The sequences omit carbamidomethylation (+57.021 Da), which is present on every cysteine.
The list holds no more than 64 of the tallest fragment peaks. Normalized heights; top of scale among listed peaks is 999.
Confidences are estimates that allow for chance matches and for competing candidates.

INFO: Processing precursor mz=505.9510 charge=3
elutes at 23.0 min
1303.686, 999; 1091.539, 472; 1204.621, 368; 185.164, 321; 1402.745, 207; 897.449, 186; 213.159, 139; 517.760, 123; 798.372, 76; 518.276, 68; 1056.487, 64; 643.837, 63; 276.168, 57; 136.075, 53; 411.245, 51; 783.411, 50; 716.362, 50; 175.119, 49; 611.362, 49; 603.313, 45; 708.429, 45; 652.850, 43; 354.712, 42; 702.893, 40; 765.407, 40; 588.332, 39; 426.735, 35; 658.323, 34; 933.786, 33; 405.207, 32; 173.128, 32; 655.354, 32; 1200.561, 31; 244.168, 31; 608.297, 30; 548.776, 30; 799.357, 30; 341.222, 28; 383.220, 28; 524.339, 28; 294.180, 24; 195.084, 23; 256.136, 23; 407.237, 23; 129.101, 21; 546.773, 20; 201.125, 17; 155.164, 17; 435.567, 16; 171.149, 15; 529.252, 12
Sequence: IVVLGHNQHLETR
Confidence: confident, 99%
Modified residues: none
Monoisotopic mass: 1514.8318 Da
Mass error: -0.4 ppm
Intensity explained: 72%
Bonds covered: 11 of 12
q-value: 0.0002
Neutral mass: 1514.831 Da
Ion assignments: 1303.686 y11, 1091.539 y9, 1204.621 y10, 185.164 a2, 1402.745 y12, 897.449 y7, 213.159 b2, 517.760 y8^2, 643.837 y11-NH3^2, 276.168 y2, 783.411 y6, 175.119 y1, 765.407 y6-H2O, 405.207 y3, 655.354 y5, 407.237 VLGH internal

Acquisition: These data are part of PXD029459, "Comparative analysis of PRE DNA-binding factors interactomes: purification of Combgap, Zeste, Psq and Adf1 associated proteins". Organism(s): Drosophila melanogaster. The sample: strain: S2 cells; material: nuclear extract; extract: immunoprecipitation eluate. The peptides result from digestion with trypsin. Which instrument? Orbitrap Fusion Lumos.